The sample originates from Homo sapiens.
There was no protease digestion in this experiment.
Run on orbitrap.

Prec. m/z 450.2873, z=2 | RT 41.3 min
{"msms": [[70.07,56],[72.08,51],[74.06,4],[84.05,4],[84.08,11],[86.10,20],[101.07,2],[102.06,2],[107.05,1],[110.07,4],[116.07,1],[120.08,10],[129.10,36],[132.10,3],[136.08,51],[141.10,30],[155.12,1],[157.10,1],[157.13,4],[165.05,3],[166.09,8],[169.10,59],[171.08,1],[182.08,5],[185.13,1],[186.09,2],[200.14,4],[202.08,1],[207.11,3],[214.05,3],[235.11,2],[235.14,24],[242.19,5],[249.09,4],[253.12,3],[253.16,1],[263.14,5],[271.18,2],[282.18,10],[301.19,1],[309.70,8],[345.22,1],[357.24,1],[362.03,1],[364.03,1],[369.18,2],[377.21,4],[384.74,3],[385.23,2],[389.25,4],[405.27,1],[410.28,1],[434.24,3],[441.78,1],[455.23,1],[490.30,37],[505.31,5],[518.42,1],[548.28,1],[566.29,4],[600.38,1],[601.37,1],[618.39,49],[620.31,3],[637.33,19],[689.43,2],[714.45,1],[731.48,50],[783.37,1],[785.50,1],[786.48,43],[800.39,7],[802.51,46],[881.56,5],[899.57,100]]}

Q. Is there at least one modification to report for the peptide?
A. No.

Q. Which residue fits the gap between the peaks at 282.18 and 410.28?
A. Between the peaks lies a gap of 128.10, matching lysine (K), for which the residue mass is 128.09.

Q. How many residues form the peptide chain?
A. It contains 8 residues.

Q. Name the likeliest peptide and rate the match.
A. PALKTTRL (prob. 99%)

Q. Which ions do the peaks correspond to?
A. 132.10 is y1; 389.25 is y3; 490.30 is y4; 618.39 is y5; 309.70 is y5(2+); 731.48 is y6; 802.51 is y7; 169.10 is b2; 282.18 is b3; 410.28 is b4; 384.74 is b7(2+); 271.18 is y2-NH3; 600.38 is y5-H2O; 601.37 is y5-NH3; 301.19 is y5-NH3(2+); 714.45 is y6-NH3; 357.24 is y6-H2O(2+); 141.10 is a2; 899.57 is p; 157.13 is int AL-CO; 185.13 is int AL; 242.19 is int LK; 70.07 is imm P; 74.06 is imm T; 84.08 is imm K-NH3; 86.10 is imm L/I

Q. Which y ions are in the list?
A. y1, y3, y4, y5, y6 and y7.

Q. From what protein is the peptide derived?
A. Centrosomal protein of 170 kDa (CEP170, Q5SW79), residues 1261 to 1268.

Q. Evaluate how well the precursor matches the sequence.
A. We calculate m/z 450.2873, so the error is +0.1 ppm.